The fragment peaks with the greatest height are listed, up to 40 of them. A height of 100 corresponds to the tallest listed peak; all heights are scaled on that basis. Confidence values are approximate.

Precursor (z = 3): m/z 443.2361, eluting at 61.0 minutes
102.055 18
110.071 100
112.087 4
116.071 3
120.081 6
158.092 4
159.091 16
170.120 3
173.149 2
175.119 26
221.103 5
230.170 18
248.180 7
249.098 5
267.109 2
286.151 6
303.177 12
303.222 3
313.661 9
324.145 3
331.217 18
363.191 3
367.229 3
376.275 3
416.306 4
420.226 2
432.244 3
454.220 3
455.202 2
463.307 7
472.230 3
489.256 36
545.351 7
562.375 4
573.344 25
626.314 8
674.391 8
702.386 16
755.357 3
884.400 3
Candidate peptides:
1. [TMT6plex]-TLEEHWQR: 99%
Mods: a TMT 6/10/11-plex tag on the N-terminus | Elemental formula: C56[13C]4H91N16[15N]O17 | Intensity explained: 87% | From protein: Ecotropic viral integration site 5 protein (Evi5, P97366) | Observed mass: 1326.686 Da
Fragment assignments: 175.12 = y1; 303.18 = y2; 489.26 = y3; 626.31 = y4; 313.66 = y4(2+); 755.36 = y5; 884.40 = y6; 331.22 = b1; 573.34 = b3; 702.39 = b4; 420.23 = b5(2+); 158.09 = y1-NH3; 286.15 = y2-NH3; 472.23 = y3-NH3; 303.22 = a1; 416.31 = a2; 545.35 = a3; 674.39 = a4; 249.10 = int. EH-H2O; 267.11 = int. EH; 324.15 = int. HW; 102.06 = imm E; 110.07 = imm H; 112.09 = imm R-NH3; 159.09 = imm W; 230.17 = whole tag

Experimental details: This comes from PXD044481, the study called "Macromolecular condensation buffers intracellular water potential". Organism: Mus musculus. The sample: material: primary lung fibroblasts; tmt channels: control, hypoosmotic, hyperosmotic, low temperature, high temperature (duplicates) mixed in one run. Proteolytic enzyme: trypsin. MS instrument: Q Exactive | fragmentation: HCD.